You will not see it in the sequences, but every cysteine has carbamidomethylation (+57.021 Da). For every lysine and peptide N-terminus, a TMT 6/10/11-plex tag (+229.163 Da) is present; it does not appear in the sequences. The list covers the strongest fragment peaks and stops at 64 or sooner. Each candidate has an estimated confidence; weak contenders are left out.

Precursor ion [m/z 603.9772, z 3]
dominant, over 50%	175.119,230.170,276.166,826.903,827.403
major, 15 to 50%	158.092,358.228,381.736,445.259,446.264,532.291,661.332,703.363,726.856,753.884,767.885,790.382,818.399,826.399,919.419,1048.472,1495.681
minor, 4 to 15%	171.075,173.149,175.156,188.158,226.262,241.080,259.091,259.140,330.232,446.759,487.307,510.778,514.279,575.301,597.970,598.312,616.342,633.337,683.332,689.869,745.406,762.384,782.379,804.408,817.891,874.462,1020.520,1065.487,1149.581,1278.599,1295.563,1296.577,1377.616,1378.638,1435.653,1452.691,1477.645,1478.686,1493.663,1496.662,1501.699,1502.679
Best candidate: QSSEEEEKETR (prob. 0.99)
Modifications: only the fixed ones
Molecular formula: C68[13C]8H126N18[15N]2O30
Calculated monoisotopic mass: 1808.9158 Da
Taxon: Homo sapiens
Stretches of unproven order: none
Peak annotations: y1-NH3 (158.09), y1 (175.12), intact tag (230.17), int EE-H2O (241.08), int EE (259.09), y2-NH3 (259.14), y2 (276.17), a1 (330.23), b1 (358.23), y4(2+) (381.74), b2 (445.26), y5(2+) (446.26), int EK (487.31), y6(2+) (510.78), b3-H2O (514.28), b3 (532.29), y7(2+) (575.30), p-H2O(3+) (597.97), a4 (633.34), b4 (661.33), y9(2+) (683.33), b8(2+) (703.36), y10(2+) (726.86), a5 (762.38), b9(2+) (767.89), b5 (790.38), b10(2+) (818.40), b6 (919.42), b7 (1048.47), y7 (1149.58), y10-NH3 (1435.65), y10 (1452.69)

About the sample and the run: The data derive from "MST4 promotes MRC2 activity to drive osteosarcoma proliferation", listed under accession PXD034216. The sample was prepared from Homo sapiens. Experimental condition: strain: SaOS-2; material: osteosarcoma cells; tmt mix: MST4 overexpression and empty vector control, three replicates each. Peptides were produced with trypsin as the protease. Peptides were fragmented with HCD and the spectra were recorded on Orbitrap Fusion.